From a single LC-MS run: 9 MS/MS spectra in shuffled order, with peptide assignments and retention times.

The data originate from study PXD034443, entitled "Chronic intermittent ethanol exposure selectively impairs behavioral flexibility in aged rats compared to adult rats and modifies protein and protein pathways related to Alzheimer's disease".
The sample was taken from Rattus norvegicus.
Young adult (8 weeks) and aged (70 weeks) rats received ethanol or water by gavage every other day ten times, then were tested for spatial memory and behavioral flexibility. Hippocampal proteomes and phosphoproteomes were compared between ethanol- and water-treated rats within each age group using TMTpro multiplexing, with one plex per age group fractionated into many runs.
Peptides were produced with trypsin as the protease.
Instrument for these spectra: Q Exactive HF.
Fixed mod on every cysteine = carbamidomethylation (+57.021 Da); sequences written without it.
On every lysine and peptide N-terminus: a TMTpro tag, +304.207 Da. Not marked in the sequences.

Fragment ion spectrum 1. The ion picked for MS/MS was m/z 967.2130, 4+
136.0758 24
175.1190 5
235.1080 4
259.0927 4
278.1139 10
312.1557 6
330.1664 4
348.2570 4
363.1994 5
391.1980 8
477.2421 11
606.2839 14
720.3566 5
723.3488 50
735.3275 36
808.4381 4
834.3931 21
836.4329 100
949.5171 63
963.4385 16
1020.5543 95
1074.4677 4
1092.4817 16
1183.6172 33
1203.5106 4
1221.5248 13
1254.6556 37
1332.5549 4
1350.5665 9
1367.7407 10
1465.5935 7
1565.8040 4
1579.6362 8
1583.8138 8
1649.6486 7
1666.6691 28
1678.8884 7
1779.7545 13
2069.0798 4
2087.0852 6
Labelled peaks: 136.08 immonium Y; 175.12 y1; 235.11 internal-AY; 259.09 internal-EE; 278.11 internal-YN; 312.16 internal-SEI-18; 330.17 internal-SEI; 363.20 y3; 391.20 internal-LYN; 477.24 y4; 606.28 y5; 723.35 b4; 735.33 y6; 808.44 a5; 834.39 y7; 836.43 b5; 949.52 b6; 963.44 y8; 1020.55 b7; 1074.47 y9-18; 1092.48 y9; 1183.62 b8; 1203.51 y10-18; 1221.52 y10; 1254.66 b9; 1332.55 y11-18; 1350.57 y11; 1367.74 b10; 1465.59 y12; 1565.80 b12-18; 1579.64 y13; 1583.81 b12; 1649.65 y14-17; 1666.67 y14; 1678.89 b13-18; 1779.75 y15; 2069.08 b16-18; 2087.09 b16
Putative peptide: SDSEIIAYALDTLYNIISNDEEEEVEENSTR 99%
tR = 109.6 min

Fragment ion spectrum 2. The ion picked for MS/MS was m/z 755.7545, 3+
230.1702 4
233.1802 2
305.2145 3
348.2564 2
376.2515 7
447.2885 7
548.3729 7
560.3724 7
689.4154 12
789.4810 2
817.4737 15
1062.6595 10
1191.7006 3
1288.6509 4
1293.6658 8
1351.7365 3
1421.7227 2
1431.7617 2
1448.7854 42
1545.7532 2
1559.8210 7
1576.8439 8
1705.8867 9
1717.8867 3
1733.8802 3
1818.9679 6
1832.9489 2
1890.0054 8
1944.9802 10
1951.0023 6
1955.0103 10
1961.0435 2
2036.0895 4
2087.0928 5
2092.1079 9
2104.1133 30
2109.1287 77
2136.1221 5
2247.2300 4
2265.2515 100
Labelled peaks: 305.21 whole tag; 348.26 a1; 376.25 b1; 447.29 b2; 548.37 y2; 560.37 b3; 689.42 b4; 789.48 a5; 817.47 b5; 1062.66 y7; 1191.70 y8; 1351.74 y9; 1431.76 y10-17; 1448.79 y10; 1559.82 y11-17; 1576.84 y11; 1705.89 y12; 1717.89 b13; 1818.97 y13; 1890.01 y14; 2265.25 precursor
Putative peptide: AALEQPCEGSLTRPK 99%
tR = 54.5 min

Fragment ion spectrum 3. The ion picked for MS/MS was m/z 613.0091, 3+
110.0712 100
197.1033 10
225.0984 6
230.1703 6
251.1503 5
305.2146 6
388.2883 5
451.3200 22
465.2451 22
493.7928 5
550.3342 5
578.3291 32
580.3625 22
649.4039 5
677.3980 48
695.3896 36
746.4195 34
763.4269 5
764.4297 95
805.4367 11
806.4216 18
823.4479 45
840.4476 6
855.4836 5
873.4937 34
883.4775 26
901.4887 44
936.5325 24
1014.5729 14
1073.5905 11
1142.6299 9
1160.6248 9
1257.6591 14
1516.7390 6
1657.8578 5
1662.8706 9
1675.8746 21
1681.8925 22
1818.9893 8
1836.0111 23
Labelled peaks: 305.21 whole tag; 451.32 y1; 465.25 b1; 550.33 a2; 578.33 b2; 580.36 y2; 1257.66 b8
Putative peptide: CLEEPARPEK 99%
tR = 53.7 min

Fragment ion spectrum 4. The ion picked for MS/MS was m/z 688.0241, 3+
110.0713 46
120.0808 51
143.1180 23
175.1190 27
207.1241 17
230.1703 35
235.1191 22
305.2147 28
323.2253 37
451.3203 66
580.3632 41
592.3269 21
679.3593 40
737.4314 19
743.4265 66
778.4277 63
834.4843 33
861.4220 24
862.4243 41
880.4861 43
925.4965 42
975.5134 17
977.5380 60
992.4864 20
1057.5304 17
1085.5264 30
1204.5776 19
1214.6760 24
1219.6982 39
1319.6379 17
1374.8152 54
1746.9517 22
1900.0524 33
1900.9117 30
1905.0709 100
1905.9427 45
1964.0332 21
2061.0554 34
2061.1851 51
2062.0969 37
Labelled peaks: 110.07 immonium H; 120.08 immonium F; 207.12 internal-PH-28; 235.12 internal-PH; 305.21 whole tag; 451.32 y1; 580.36 y2; 592.33 b3; 679.36 b4; 743.43 y3; 778.43 b5; 880.49 y4; 925.50 b6; 977.54 y5; 1057.53 a7; 1085.53 b7; 1319.64 b9
Putative peptide: TADSVFCPHYEK 99%
tR = 59.8 min

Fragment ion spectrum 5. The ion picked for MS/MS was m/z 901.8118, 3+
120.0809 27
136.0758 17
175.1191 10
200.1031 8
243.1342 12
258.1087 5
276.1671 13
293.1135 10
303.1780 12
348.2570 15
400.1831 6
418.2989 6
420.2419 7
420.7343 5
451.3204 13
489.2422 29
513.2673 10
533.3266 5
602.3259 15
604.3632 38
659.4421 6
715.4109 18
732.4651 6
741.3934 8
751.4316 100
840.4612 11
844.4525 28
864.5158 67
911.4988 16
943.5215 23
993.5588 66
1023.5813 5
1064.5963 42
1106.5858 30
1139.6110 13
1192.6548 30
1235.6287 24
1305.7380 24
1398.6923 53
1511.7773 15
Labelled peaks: 120.08 immonium F; 136.08 immonium Y; 175.12 y1; 200.10 internal-AQ; 243.13 internal-LE; 258.11 internal-EQ; 293.11 internal-YE; 303.18 y2; 420.24 b1; 489.24 y4; 533.33 b2; 602.33 y5; 604.36 b3; 715.41 y6; 751.43 b4; 844.45 y7; 864.52 b5; 943.52 y8; 993.56 b6; 1064.60 b7; 1106.59 y9; 1192.65 b8; 1235.63 y10; 1305.74 b9; 1398.69 y11; 1511.78 y12
Putative peptide: DIAFLEAQIYEYVEILGEQR 99%
tR = 108.4 min

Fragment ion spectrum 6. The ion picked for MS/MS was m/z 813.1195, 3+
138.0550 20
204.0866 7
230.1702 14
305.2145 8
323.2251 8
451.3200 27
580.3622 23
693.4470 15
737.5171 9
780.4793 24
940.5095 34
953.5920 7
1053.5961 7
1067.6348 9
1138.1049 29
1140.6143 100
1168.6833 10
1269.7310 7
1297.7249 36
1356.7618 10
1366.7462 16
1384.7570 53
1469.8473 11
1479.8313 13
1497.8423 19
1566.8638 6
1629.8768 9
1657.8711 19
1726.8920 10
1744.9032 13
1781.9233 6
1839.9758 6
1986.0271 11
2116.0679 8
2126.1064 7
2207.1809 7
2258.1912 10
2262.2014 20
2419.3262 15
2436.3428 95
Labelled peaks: 305.21 whole tag; 451.32 y1; 580.36 y2; 693.45 y3; 737.52 b1; 780.48 y4; 940.51 y5; 953.59 b3; 1053.60 y6; 1067.63 b4; 1168.68 b5; 1269.73 a6; 1297.72 b6; 1356.76 a7; 1366.75 b7-18; 1384.76 b7; 1469.85 a8; 1479.83 b8-18; 1497.84 b8; 1629.88 a9; 1657.87 b9; 1726.89 b10-18; 1744.90 b10; 1839.98 b11-18
Putative peptide: KSENTESICSLEK 99%
tR = 55.8 min

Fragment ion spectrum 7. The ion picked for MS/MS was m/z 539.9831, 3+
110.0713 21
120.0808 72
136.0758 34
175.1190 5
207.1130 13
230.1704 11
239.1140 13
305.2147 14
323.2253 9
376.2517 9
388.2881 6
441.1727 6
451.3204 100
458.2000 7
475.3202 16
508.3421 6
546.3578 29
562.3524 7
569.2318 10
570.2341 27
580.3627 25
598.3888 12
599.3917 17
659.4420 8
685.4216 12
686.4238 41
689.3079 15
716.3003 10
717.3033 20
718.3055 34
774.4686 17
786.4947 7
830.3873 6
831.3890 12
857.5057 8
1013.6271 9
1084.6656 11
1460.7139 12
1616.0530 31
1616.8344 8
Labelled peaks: 136.08 immonium Y; 305.21 whole tag; 376.25 b1; 451.32 y1; 475.32 b2; 546.36 b3; 562.35 y2-18; 580.36 y2; 659.44 b4; 774.47 b5; 857.51 b6-18
Putative peptide: AVALDTYEK 99%
tR = 68.1 min

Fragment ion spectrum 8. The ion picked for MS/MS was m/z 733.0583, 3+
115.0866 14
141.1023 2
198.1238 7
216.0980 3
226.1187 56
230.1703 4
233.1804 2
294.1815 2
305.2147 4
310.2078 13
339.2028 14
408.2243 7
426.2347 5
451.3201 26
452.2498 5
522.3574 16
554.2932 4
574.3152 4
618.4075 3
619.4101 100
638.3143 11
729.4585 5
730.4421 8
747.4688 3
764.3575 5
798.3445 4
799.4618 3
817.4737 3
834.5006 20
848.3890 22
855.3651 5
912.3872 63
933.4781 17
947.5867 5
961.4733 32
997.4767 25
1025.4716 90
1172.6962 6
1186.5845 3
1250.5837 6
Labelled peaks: 198.12 internal-PQ-28; 216.10 internal-SQ; 226.12 internal-PQ; 305.21 whole tag; 310.21 y3^2+; 339.20 internal-LPQ; 426.23 internal-PQIS; 451.32 y1; 452.25 b1; 522.36 y2; 554.29 internal-PQISQ; 574.32 b3-64; 619.41 y3; 638.31 b3; 729.46 y4-18; 730.44 y4-17; 747.47 y4; 798.34 b4; 817.47 y5-17; 834.50 y5; 848.39 b6-64; 855.37 b5; 912.39 b6; 947.59 y6; 961.47 b7-64; 997.48 a7; 1025.47 b7; 1172.70 y8; 1186.58 b9-64; 1250.58 b9
Putative peptide: M(+15.99)ADCGGLPQISQPAK 99%
tR = 67.8 min

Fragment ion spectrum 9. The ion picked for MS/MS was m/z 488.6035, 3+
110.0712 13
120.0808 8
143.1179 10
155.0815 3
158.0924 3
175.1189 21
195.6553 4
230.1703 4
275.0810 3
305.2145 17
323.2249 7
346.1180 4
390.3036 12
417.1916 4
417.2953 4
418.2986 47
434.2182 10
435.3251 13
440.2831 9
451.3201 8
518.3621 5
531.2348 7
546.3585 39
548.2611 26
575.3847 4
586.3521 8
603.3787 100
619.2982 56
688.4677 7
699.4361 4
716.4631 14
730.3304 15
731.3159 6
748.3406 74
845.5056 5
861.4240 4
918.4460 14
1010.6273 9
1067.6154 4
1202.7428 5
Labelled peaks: 158.09 y1-17; 175.12 y1; 275.08 internal-NC; 305.21 whole tag; 346.12 internal-ANC; 390.30 a1; 417.19 y3-17; 418.30 b1; 434.22 y3; 518.36 a2; 531.23 y4-17; 546.36 b2; 548.26 y4; 575.38 a3; 586.35 b3-17; 603.38 b3; 619.30 y5; 688.47 a4; 699.44 b4-17; 716.46 b4; 730.33 y6-18; 731.32 y6-17; 748.34 y6; 845.51 b5; 861.42 y7; 918.45 y8
Putative peptide: LQGLEANCVR 99%
tR = 60.1 min